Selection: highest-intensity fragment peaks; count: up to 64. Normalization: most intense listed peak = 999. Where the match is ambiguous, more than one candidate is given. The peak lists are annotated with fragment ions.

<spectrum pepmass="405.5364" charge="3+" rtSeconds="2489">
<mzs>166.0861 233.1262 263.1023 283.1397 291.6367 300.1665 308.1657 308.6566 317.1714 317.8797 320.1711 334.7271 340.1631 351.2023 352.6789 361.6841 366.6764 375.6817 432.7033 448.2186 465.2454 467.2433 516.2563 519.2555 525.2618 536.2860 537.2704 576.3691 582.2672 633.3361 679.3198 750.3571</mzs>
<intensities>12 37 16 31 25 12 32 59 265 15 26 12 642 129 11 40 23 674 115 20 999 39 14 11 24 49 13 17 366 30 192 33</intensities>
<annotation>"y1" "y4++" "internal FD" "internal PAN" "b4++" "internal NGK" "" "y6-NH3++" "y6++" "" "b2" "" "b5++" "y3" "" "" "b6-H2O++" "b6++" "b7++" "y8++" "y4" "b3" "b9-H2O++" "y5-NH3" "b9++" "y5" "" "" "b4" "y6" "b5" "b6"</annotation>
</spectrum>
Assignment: RYFDPANGKF
Match confidence: 99%
Chemical formula: C57H79N15O15
Precursor mass error: -0.5 ppm
Matched intensity: 96%
Bond coverage: 7 of 9
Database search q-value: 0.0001
From protein: Elongation factor 2 (EEF2, P13639)

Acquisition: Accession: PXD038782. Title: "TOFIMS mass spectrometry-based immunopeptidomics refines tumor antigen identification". Taxon: Homo sapiens. The sample: extract: HLA ligand immunoaffinity purification; method: Orbitrap Fusion Lumos DDA. Proteolytic digestion was not part of the sample preparation. MS2 fragmentation method: CID.